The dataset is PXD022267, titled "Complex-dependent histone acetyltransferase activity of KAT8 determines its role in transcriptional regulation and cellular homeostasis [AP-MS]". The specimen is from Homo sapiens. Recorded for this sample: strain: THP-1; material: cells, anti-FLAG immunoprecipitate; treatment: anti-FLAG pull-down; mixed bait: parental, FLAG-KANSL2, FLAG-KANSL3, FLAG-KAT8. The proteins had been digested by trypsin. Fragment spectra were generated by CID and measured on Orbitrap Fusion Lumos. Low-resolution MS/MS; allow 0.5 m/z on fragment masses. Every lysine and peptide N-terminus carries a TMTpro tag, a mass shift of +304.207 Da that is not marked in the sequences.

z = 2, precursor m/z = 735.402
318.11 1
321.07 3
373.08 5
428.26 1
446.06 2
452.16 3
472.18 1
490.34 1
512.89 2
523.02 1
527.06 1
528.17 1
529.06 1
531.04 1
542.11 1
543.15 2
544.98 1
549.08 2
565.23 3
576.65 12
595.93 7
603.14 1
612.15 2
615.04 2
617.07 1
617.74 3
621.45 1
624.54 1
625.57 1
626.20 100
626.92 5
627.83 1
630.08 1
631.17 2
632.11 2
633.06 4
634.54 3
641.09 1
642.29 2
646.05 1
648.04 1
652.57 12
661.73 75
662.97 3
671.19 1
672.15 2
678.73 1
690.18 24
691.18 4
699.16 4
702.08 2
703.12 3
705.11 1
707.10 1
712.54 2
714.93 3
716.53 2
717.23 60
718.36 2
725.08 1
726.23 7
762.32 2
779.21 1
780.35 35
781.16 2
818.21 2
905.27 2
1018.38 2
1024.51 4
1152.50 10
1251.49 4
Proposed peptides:
1) FLSQPFQVAE 0.99
Formula: C63[13C]7H105N13[15N]2O19 | Calculated mass: 1468.7887 Da | Bond coverage: 7 of 9 | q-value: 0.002 | Protein match: ATP synthase F(1) complex subunit beta, mitochondrial (ATP5F1B, P06576) | Cleavage: one end was not made by the enzyme | Stretches of unproven order: P5-F6, A9-E10
Peak identities: 452.16: b1, 565.23: b2, 690.18: y6, 691.18: y6 13C, 726.23: precursor-18^2, 780.35: b4, 781.16: b4 13C, 818.21: y7, 905.27: y8, 1024.51: b6, 1152.50: b7, 1251.49: b8